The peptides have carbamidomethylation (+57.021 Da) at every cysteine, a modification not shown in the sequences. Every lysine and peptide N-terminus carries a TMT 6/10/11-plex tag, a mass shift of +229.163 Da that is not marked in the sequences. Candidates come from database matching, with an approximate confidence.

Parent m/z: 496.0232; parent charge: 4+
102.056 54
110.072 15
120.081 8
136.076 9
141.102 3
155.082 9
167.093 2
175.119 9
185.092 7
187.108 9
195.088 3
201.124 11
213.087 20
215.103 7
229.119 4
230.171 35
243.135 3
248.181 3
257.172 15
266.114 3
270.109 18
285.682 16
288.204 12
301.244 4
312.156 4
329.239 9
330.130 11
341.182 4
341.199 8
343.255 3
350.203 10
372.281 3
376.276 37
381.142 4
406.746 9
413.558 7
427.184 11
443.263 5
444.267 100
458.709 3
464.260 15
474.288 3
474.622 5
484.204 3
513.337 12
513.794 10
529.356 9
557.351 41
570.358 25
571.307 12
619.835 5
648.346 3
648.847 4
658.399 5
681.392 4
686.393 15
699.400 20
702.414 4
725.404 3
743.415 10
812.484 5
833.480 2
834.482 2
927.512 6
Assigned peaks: b2 (444.27), immonium E (102.06), b3 (557.35), y1 (376.28), tag ion (230.17), y3 (570.36), int. PD (213.09), y4 (699.40), int. GPD (270.11), y3^2 (285.68), b4 (686.39), immonium H (110.07), y6^2 (464.26), y2^2 (257.17), y8^2 (571.31), y2 (513.34), int. PDVD (427.18), int. DI-28 (201.12), int. DVD (330.13), b5 (743.42), y7^2 (513.79), y4^2 (350.20), int. DV-28 (187.11), y5^2 (406.75), int. GP (155.08), b1 (329.24), a3 (529.36), y4-18^2 (341.20), y9^3 (413.56), int. DV (215.10), int. PD-28 (185.09), y6 (927.51), y9^2 (619.84), a4 (658.40), y5 (812.48), int. PDV (312.16), a1 (301.24), int. DI (229.12), y10^2 iso1 (648.85), y4-18 (681.39), int. GH (195.09), y10^2 (648.35), int. IE (243.14), b5-18 (725.40), int. GH-28 (167.09)
Peptide: VDIEGPDVDIEGHK
Confidence: almost certain, 99%
Modified residues: only the fixed ones
Chemical formula: C81[13C]8H143N19[15N]2O29
Monoisotopic mass: 1980.0570 Da
Bond coverage: 13 of 13
Protein match: AHNAK nucleoprotein (AHNAK, A0A669F3B5)
Organism: Oreochromis niloticus
Observed mass: 1980.064 Da
Order not fixed by the main ion series: none

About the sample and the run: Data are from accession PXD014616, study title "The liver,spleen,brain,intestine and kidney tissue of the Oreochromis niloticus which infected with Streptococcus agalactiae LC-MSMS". The sample analysed here came from Oreochromis niloticus niloticus. The sample: fraction: 5. The proteins had been digested by trypsin. The instrument in this experiment was Q Exactive; ions were fragmented by HCD.